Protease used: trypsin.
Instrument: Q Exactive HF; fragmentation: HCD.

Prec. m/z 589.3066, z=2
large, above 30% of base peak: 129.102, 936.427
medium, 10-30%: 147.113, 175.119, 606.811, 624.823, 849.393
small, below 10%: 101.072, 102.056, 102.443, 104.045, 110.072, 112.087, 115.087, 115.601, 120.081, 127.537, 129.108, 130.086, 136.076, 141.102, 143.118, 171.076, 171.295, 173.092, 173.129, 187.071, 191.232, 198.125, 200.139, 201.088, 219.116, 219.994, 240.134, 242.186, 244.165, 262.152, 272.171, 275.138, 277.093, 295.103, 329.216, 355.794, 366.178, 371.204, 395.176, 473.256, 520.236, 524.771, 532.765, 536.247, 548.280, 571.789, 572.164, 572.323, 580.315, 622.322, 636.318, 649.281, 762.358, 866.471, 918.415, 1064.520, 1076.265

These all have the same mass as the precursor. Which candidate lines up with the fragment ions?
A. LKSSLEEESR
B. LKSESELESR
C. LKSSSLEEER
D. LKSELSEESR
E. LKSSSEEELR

A, i.e. LKSSLEEESR.

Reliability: firm
Peak assignments: 102.056 [immonium E], 112.087 [immonium R-NH3], 175.119 [y1], 242.186 [b2], 262.152 [y2], 329.216 [b3], 520.236 [y4], 532.765 [y9²⁺], 649.281 [y5], 762.358 [y6], 849.393 [y7], 918.415 [y8-H2O], 936.427 [y8], 1064.520 [y9]